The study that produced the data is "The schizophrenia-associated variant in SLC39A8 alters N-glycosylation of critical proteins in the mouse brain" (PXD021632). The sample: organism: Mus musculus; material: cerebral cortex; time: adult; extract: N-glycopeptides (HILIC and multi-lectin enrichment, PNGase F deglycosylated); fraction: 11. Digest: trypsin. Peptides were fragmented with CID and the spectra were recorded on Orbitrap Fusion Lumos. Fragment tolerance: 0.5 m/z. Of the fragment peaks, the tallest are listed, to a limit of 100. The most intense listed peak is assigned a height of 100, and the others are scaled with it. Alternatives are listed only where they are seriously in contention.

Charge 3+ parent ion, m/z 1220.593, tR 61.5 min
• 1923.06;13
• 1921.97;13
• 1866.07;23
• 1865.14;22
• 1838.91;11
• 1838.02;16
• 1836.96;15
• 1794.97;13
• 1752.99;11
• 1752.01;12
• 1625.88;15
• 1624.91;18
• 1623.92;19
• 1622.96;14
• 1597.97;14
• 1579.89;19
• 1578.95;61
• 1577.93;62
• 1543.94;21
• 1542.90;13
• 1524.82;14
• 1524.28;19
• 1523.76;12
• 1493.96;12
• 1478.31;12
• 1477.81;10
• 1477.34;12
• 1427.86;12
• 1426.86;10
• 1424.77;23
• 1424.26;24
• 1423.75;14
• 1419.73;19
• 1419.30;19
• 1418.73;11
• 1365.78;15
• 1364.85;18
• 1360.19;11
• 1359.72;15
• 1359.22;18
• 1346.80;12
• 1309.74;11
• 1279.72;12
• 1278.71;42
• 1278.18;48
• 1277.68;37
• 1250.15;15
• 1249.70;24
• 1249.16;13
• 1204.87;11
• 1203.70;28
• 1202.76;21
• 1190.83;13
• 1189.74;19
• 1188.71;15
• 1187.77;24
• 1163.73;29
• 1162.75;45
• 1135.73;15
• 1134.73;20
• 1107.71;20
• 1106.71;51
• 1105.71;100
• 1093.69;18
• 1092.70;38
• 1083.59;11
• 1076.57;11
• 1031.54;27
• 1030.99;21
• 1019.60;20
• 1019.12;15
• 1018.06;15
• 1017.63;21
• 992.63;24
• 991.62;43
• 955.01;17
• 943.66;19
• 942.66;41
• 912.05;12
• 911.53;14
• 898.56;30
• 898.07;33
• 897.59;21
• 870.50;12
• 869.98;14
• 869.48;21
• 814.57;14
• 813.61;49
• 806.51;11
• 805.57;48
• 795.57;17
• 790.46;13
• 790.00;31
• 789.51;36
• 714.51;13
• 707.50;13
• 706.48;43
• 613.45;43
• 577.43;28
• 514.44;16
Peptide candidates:
* [+229.1629]-NVAVTVEYGPSFEELGC[+57.0215]PSN[+0.9840]WTWVEGSGK[+229.1629] isolated at M+1: 90%
Formula: C159[13C]8H246N36[15N]2O52S
Measured neutral mass: 3658.757 Da (M+1 peak)
Annotated peaks: y4 (577.43), y5 (706.48), y6 (805.57), y7 (991.62), y8 (1092.70), y9 (1278.71), y12 (1577.93), y12 2+ (789.51), y13 2+ (869.48), y14 (1794.97), y14 2+ (898.07), y16 2+ (1019.12), y17 2+ (1083.59), y20 2+ (1249.16), y21 2+ (1277.68), y22 2+ (1359.22), y23 2+ (1423.75), y25 2+ (1523.76), b3 (514.44), b4 (613.45), b5 (714.51), b6 (813.61), b7 (942.66), b8 (1105.71), b9 (1162.75), b11 (1346.80), b12 (1493.96), b13 (1622.96), b14 (1752.01), b15 (1865.14), b16 (1921.97), b23 2+ (1427.86), b24 2+ (1477.34), b6-H2O (795.57), b23-H2O 2+ (1418.73), a9 (1134.73), y5 isotope (707.50), y6 isotope (806.51), b6 isotope (814.57), b7 isotope (943.66), y7 isotope (992.63), y8 isotope (1093.69), b8 isotope (1106.71), b9 isotope (1163.73), y9 isotope (1279.72), y12 isotope (1578.95), b14 isotope (1752.99), b15 isotope (1866.07), b16 isotope (1923.06)